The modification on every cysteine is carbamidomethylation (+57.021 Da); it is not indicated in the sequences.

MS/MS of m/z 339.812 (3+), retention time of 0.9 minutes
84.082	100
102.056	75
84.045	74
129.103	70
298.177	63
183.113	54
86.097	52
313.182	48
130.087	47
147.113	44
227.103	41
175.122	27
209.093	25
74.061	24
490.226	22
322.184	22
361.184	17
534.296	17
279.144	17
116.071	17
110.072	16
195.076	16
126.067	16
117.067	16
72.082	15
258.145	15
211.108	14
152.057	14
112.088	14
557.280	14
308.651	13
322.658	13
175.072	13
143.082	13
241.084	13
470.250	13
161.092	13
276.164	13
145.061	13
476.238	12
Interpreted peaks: 175.122 = y1, 276.164 = y2, 470.250 = y4, 557.280 = y5, 279.144 = y5++, 322.658 = y6++, 241.084 = b2-H2O, 102.056 = a1, 74.061 = immonium T, 84.045 = immonium E-H2O, 110.072 = immonium H, 112.088 = immonium R-NH3
Sequence: EEDSSGHTR
Certainty: 99%
Calculated monoisotopic mass: 1016.4159 Da
Backbone bonds with an ion: 5 of 8
Source protein: DNA mismatch repair protein Msh6 (MSH6, P52701)
Residues: 546-554

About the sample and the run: Material from Homo sapiens was analysed. Experimental condition: time: 3 h; method: label-free. Digestion: trypsin. Fragmentation type: HCD.